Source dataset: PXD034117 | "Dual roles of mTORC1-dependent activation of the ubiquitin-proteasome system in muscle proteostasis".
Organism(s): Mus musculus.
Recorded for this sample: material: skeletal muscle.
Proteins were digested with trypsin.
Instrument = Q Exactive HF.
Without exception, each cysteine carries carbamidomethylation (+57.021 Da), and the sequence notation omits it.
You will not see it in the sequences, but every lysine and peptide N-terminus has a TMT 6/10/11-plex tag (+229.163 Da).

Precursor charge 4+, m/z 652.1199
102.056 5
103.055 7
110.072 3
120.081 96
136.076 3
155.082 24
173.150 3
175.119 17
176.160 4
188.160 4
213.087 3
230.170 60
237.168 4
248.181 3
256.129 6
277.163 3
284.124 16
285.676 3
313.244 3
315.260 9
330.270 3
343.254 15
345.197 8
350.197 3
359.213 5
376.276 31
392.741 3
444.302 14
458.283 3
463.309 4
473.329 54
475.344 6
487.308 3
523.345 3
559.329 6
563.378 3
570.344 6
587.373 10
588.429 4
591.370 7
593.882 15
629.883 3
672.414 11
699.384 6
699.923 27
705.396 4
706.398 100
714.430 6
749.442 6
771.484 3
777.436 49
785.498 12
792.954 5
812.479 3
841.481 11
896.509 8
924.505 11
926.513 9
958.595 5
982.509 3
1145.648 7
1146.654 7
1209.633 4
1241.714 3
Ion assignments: {"Imm-E": 102.056, "Imm-F": 120.081, "internal-PG": 155.082, "internal-PD": 213.087, "tag ion": 230.170, "y2++": 237.168, "internal-PGE": 284.124, "y3-NH3++": 285.676, "a1+": 315.260, "b1+": 343.254, "y1+": 376.276, "b2+": 444.302, "y2+": 473.329, "internal-KE": 487.308, "a3+": 563.378, "y3-NH3+": 570.344, "y3+": 587.373, "b3+": 591.370, "y6++": 593.882, "internal-EPDK": 699.384, "y8++": 699.923, "b4+": 706.398, "a5+": 749.442, "b5+": 777.436, "y10++": 792.954, "y5-NH3+": 812.479, "y11++": 841.481, "a6+": 896.509, "b6+": 924.505, "internal-PDKELN": 926.513}
Call: ITFDAFPGEPDKELNPK (prob. 99%)
Monoisotopic mass: 2604.4408 Da; Precursor mass error: +3.7 ppm; Source protein: Aminoacyl tRNA synthase complex-interacting multifunctional protein 1 (Aimp1, P31230); Location: 249-265; Protein's organism: Mus musculus; Order taken from the database: G8-E9, P10-D11, K12-L14